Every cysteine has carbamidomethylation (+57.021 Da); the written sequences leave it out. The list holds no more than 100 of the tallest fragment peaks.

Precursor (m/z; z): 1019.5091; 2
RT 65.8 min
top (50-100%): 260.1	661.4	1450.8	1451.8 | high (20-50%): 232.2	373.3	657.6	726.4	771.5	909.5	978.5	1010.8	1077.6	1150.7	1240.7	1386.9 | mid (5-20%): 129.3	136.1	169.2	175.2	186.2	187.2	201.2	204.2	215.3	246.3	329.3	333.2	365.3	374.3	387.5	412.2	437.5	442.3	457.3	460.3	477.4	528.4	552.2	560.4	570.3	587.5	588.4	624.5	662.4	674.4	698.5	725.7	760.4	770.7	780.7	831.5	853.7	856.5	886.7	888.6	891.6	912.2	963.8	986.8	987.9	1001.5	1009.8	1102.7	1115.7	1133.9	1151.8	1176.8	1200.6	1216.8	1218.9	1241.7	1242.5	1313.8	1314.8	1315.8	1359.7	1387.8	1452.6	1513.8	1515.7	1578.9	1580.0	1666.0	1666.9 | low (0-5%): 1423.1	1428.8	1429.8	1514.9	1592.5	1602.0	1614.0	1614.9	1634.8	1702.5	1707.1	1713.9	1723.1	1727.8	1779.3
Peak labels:
175.2,y1 +R
333.2,y3 +TG
760.4,y7
831.5,y8 +A
978.5,y9 +M(+15.99)
1077.6,y10 +V
1240.7,y11 +Y
1450.8,y13 +PI
1578.9,y14 +Q
1666.0,y15 +S
260.1,b2 +CV
373.3,b3 +L
460.3,b4 +S
588.4,b5 +Q
215.3,y2-NH3
442.3,b4-H2O
570.3,b5-H2O
232.2,y2 or a2
1010.8,precursor-H2O^2
136.1,Imm-Y
374.3,b3 isotope
1241.7,y11 isotope
1451.8,y13 isotope
1580.0,y14 isotope
1666.9,y15 isotope
Best hit: CVLSQPIYVM(+15.99)AGQEITGR
Probability correct: 99%
Mods: oxidation on M10
Molecular formula: C87H144N24O28S2
Mass error: +0.6 ppm
Intensity explained: 40%
Cleavages seen: 11 of 17
Observed mass: 2037.004 Da
Residues the ladder does not order: C1-V2, P6-I7, G12-I15, T16-G17

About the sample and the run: Origin (species): Arabidopsis thaliana. Affinity purification-mass spectrometry was used to identify proteins interacting with the Arabidopsis histone H3K4 methyltransferase SDG2 and the COMPASS-like subunit S2Lb. Immunoprecipitates from myc-SDG2 and S2Lb-GFP expressing seedlings were compared with wild-type seedling controls across biological replicates. Conditions of this sample: material: seedlings; time: 10 days old. Proteins were cut into peptides with trypsin. The spectra were recorded on Orbitrap Fusion. Expect fragment mass errors of up to 0.5 m/z.